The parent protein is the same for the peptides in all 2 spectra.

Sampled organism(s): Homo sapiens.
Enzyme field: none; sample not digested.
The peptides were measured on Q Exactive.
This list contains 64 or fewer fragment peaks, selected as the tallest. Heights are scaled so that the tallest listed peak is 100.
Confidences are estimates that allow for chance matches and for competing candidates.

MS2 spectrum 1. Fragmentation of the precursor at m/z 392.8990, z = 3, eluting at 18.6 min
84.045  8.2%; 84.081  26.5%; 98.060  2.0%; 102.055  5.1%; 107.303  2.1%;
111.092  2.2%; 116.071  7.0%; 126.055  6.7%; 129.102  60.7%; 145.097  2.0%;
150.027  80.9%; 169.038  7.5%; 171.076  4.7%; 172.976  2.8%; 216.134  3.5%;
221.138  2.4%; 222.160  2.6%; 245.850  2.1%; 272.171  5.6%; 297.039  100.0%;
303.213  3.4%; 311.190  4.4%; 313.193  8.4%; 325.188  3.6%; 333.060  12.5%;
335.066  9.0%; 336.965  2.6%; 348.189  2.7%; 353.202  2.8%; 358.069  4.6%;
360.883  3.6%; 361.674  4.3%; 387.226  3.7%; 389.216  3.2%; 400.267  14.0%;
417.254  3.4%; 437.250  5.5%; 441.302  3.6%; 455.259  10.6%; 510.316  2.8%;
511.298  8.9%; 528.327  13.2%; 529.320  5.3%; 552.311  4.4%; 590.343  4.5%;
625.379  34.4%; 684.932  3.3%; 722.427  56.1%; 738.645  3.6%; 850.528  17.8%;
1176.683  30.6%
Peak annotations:
116.071,y1
272.171,y2
400.267,y3
528.327,y4
625.379,y5
313.193,y5^2+
722.427,y6
850.528,y7
455.259,b4
552.311,b5
325.188,b6^2+
389.216,b7^2+
98.060,y1-H2O
510.316,y4-H2O
511.298,y4-NH3
353.202,y6-NH3^2+
417.254,y7-NH3^2+
437.250,b4-H2O
84.045,a1
171.076,a2
387.226,prec-NH3^3+
1176.683,prec
84.081,immonium K-NH3
Proposed sequence: [-17.0265]-QSKKPPQKRP
Chance of being right: 0.99

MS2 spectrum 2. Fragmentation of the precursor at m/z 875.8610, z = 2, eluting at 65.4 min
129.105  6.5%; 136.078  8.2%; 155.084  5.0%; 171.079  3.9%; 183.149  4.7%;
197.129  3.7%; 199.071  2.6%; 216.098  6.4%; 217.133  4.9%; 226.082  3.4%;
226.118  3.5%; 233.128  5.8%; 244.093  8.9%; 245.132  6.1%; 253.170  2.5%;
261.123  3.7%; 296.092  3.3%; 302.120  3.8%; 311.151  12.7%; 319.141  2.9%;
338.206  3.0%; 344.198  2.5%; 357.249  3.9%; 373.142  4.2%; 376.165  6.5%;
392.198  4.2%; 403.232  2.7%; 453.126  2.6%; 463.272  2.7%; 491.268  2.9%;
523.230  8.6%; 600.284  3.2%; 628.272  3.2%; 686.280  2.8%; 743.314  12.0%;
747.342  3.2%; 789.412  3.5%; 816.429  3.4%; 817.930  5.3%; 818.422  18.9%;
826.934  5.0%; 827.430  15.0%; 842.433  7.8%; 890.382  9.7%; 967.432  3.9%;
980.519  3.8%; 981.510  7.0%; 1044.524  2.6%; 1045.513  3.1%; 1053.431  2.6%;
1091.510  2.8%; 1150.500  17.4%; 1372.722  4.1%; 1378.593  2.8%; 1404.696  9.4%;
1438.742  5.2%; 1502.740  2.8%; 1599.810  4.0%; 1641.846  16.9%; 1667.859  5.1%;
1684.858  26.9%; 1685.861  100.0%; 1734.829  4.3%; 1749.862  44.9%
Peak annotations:
319.141,y2
376.165,y3
523.230,y4
686.280,y5
743.314,y6
890.382,y7
1053.431,y8
1150.500,y9
1378.593,y12
244.093,b2
373.142,b3
226.082,b2-H2O
216.098,a2
136.078,immonium Y
Proposed sequence: NEEGGNPYFGYFGYH
Chance of being right: 0.99

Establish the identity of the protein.
Enamelin (ENAM, Q9NRM1).

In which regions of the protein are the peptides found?
QSKKPPQKRP (129-138), NEEGGNPYFGYFGYH (192-206).

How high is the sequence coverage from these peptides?
Covered residues: 25/1142 (2%).